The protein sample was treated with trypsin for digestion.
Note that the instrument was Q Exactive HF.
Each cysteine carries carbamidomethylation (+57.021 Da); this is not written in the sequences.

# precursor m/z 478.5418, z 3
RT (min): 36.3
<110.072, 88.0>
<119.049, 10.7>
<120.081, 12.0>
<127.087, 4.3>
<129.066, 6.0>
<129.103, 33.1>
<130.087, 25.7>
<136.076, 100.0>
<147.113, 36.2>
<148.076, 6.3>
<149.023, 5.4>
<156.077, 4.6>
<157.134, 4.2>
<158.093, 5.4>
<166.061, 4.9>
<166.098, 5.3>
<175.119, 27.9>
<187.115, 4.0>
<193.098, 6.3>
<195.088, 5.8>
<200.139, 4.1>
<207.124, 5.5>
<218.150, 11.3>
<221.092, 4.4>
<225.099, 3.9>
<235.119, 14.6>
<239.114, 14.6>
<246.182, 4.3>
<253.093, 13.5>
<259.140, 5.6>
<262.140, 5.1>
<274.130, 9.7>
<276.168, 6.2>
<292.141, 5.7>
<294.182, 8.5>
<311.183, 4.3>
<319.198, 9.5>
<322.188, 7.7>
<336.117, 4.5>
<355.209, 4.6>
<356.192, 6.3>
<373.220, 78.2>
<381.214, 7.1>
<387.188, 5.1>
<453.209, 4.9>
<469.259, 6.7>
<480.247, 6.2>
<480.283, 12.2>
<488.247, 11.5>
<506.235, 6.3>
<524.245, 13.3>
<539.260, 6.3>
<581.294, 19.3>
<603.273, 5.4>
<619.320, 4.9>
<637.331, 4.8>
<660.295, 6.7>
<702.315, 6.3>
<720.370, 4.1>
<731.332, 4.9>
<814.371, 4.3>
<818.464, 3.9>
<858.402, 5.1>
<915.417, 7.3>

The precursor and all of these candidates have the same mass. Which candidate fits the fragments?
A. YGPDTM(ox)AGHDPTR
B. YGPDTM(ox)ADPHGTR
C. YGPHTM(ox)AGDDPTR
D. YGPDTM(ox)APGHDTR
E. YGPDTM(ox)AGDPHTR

(C)
For the b and y ions, the match counts are 6 for A, 3 for B, 9 for C, 3 for D and 3 for E.

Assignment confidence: 0.98
Ions assigned:
ion	m/z
y1	175.119
y2	276.168
y3	373.220
y3^2	187.115
y4	488.247
y5	603.273
y6	660.295
y7	731.332
b2	221.092
y1-17	158.093
y2-17	259.140
y3-18	355.209
y3-17	356.192
y8-64	814.371
y9-64	915.417
a2	193.098
int. AG	129.066
int. PH-28	207.124
int. PH	235.119
int. HT	239.114
int. GPH	292.141
immonium H	110.072
immonium Y	136.076